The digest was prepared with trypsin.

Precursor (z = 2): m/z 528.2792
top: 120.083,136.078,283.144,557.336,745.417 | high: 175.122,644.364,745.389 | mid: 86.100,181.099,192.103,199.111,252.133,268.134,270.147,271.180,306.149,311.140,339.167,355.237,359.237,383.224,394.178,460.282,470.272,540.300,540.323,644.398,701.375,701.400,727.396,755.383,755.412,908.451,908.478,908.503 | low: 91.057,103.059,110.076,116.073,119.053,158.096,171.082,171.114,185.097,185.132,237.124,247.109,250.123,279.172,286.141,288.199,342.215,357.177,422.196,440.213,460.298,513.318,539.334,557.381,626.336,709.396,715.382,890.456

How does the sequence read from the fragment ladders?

Precursor at m/z 528.2792 and 2+, hence neutral mass 1054.544 Da.

y ions read from the C-terminal end; the starting point is water plus a proton (19.018):
y1 175.122: +156.104 = R
y2 288.199: +113.077 = L/I
y3 359.237: +71.038 = A
y4 460.282: +101.045 = T
y5 557.336: +97.054 = P
y6 644.364: +87.028 = S
y7 745.417: +101.053 = T
y8 908.478: +163.061 = Y
End of the y ladder to MH+: 147.07 = F

The peptide that matches is FYTSPTAIR, with a calculated mass of 1054.545 Da. The steps do not tell L from I, so the letters chosen there are not shown by the ladders.

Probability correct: 99%
What each peak is: y(1) 175.122, y(2) 288.199, y(3) 359.237, y(4) 460.282, y(5) 557.336, y(5)^2 279.172, y(6) 644.364, y(7) 745.417, y(8) 908.478, b(2) 311.140, y(2)-17 271.180, y(3)-17 342.215, y(5)-18 539.334, y(5)-17 540.323, y(7)-18 727.396, y(8)-18 890.456, b(3)-18 394.178, a(2) 283.144, int. SPTA 357.177, int. PTAI 383.224, immonium F 120.083, immonium Y 136.078